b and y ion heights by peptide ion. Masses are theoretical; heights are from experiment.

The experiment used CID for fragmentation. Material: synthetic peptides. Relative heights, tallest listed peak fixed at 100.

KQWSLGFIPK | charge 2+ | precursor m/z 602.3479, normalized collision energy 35
244.166   46 <y2>
257.161   4 <b2>
357.250   8 <y3>
443.240   5 <b3>
480.769   2 <b8²⁺>
504.318   4 <y4>
529.295   32 <b9²⁺>
530.272   23 <b4>
538.300   16 <y9²⁺>
561.340   18 <y5>
643.356   6 <b5>
674.424   7 <y6>
700.378   2 <b6>
761.456   23 <y7>
847.446   11 <b7>
947.535   69 <y8>
960.530   100 <b8>
1057.583   3 <b9>
1075.594   65 <y9>

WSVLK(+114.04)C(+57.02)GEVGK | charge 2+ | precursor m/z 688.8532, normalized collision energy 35
204.134   11 <y2>
245.137   2 <y5²⁺>
274.119   12 <b2>
303.203   22 <y3>
373.187   12 <b3>
432.245   7 <y4>
446.221   16 <y7²⁺>
473.234   3 <b7²⁺>
486.271   77 <b4>
489.267   26 <y5>
502.763   15 <y8²⁺>
537.755   13 <b8²⁺>
552.298   50 <y9²⁺>
587.290   7 <b9²⁺>
595.814   23 <y10²⁺>
615.800   12 <b10²⁺>
649.297   100 <y6>
728.409   44 <b5>
888.440   16 <b6>
891.435   81 <y7>
945.461   7 <b7>
1004.519   58 <y8>
1074.504   22 <b8>
1103.588   26 <y9>
1173.572   42 <b9>
1190.620   8 <y10>
1230.594   21 <b10>

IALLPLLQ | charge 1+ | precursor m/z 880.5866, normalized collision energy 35
260.160   3 <y2>
298.213   2 <b3>
411.297   5 <b4>
470.297   100 <y4>
508.349   13 <b5>
583.381   14 <y5>
621.433   67 <b6>
696.465   6 <y6>
734.517   91 <b7>
767.503   3 <y7>

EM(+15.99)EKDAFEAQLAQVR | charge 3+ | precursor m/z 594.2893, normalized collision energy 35
175.119   2 <y1>
201.627   1 <y3²⁺>
274.187   10 <y2>
277.085   3 <b2>
293.687   2 <y5²⁺>
357.716   5 <y6²⁺>
393.235   8 <y7²⁺>
402.246   27 <y3>
434.181   2 <b7²⁺>
457.756   3 <y8²⁺>
473.283   100 <y4>
498.703   8 <b8²⁺>
531.291   2 <y9²⁺>
534.223   16 <b4>
566.809   4 <y10²⁺>
586.367   45 <y5>
598.250   6 <b10²⁺>
654.792   39 <b11²⁺>
688.370   1 <y12²⁺>
690.311   13 <b12²⁺>
714.426   21 <y6>
720.287   4 <b6>
752.891   3 <y13²⁺>
754.340   19 <b13²⁺>
785.463   10 <y7>
803.875   20 <b14²⁺>
826.409   2 <y14²⁺>
867.355   4 <b7>
914.505   2 <y8>
996.398   5 <b8>
1067.435   3 <b9>
1195.494   1 <b10>

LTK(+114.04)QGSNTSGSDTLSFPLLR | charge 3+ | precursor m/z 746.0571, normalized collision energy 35
288.203   2 <y2>
401.287   3 <y3>
423.266   1 <y7²⁺>
457.277   5 <b3>
472.743   3 <b8²⁺>
473.790   2 <y8²⁺>
498.340   67 <y4>
516.259   2 <b9²⁺>
531.303   2 <y9²⁺>
544.770   3 <b10²⁺>
574.819   2 <y10²⁺>
585.336   6 <b4>
588.286   5 <b11²⁺>
603.330   2 <y11²⁺>
642.357   3 <b5>
645.408   68 <y5>
646.846   23 <y12²⁺>
696.323   29 <b13²⁺>
697.370   4 <y13²⁺>
729.389   8 <b6>
732.440   100 <y6>
752.866   2 <b14²⁺>
796.382   24 <b15²⁺>
797.907   3 <y15²⁺>
826.418   7 <y16²⁺>
843.432   8 <b7>
845.524   30 <y7>
869.916   7 <b16²⁺>
890.447   4 <y17²⁺>
918.442   3 <b17²⁺>
944.480   7 <b8>
946.572   16 <y8>
974.984   1 <b18²⁺>
1011.516   9 <y18²⁺>
1031.512   7 <b9>
1061.599   8 <y9>
1088.533   3 <b10>
1148.631   3 <y10>
1175.565   2 <b11>
1205.652   5 <y11>
1290.592   2 <b12>
1292.684   2 <y12>

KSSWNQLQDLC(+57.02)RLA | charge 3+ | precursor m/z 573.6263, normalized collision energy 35
203.139   6 <y2>
216.134   2 <b2>
260.139   3 <y4²⁺>
302.148   3 <b5²⁺>
303.166   2 <b3>
316.681   13 <y5²⁺>
359.240   29 <y3>
366.177   16 <b6²⁺>
374.195   11 <y6²⁺>
422.719   43 <b7²⁺>
438.224   25 <y7²⁺>
486.749   44 <b8²⁺>
489.246   16 <b4>
494.766   19 <y8²⁺>
519.271   100 <y4>
544.262   94 <b9²⁺>
558.795   19 <y9²⁺>
600.804   33 <b10²⁺>
603.289   16 <b5>
615.817   16 <y10²⁺>
632.355   30 <y5>
680.819   17 <b11²⁺>
708.856   6 <y11²⁺>
731.347   43 <b6>
747.382   100 <y6>
752.372   5 <y12²⁺>
758.870   91 <b12²⁺>
795.888   5 <y13²⁺>
815.412   75 <b13²⁺>
844.431   38 <b7>
875.440   59 <y7>
972.490   10 <b8>
988.524   3 <y8>
1087.517   6 <b9>